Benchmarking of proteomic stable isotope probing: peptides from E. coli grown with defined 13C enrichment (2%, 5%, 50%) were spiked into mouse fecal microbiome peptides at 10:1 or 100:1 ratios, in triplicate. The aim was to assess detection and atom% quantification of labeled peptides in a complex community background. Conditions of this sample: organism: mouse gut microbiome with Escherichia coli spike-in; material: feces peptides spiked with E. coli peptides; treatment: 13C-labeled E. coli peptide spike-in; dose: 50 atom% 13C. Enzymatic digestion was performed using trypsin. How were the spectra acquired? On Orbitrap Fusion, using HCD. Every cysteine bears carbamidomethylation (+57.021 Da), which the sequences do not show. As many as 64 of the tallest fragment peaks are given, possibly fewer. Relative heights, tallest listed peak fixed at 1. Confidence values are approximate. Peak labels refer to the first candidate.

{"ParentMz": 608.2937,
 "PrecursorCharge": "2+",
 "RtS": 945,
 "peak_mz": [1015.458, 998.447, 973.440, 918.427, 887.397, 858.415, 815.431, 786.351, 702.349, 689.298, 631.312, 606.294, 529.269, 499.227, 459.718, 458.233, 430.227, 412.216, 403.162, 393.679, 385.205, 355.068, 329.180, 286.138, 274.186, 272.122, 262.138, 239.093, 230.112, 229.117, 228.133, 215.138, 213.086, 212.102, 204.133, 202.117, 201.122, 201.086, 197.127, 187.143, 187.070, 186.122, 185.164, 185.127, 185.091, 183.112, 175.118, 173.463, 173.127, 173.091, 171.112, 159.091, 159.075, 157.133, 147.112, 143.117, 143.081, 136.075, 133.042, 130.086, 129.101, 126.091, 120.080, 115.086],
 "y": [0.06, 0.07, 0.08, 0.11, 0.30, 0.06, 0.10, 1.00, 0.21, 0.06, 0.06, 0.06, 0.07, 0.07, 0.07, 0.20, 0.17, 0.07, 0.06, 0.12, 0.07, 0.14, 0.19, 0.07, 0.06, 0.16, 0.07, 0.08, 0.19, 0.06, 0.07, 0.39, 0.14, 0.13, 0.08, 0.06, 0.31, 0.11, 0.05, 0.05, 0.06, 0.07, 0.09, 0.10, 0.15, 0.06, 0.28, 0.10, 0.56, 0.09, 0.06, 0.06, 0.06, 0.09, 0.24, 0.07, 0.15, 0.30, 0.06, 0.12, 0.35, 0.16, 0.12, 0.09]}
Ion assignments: Imm-C(cam) = 133.042, a2 = 173.127, y1 = 175.118, b2-H2O = 183.112, b2 = 201.122, b3 = 329.180, y7²⁺ = 393.679, b4-H2O = 412.216, b4 = 430.227, y4 = 458.233, y9-H2O²⁺ = 499.227, y5 = 529.269, y6 = 689.298, y7 = 786.351, y8 = 887.397, y9 = 1015.458
Ranking:
  SLQTPCAPADR: 99%
Elemental formula: C49H82N16O18S; Calculated mass: 1214.5714 Da; Precursor mass error: +1.2 ppm; Matched intensity: 40%; Precursor neutral mass: 1214.573 Da; Residues whose order the peaks leave open: S1-L2, P8-D10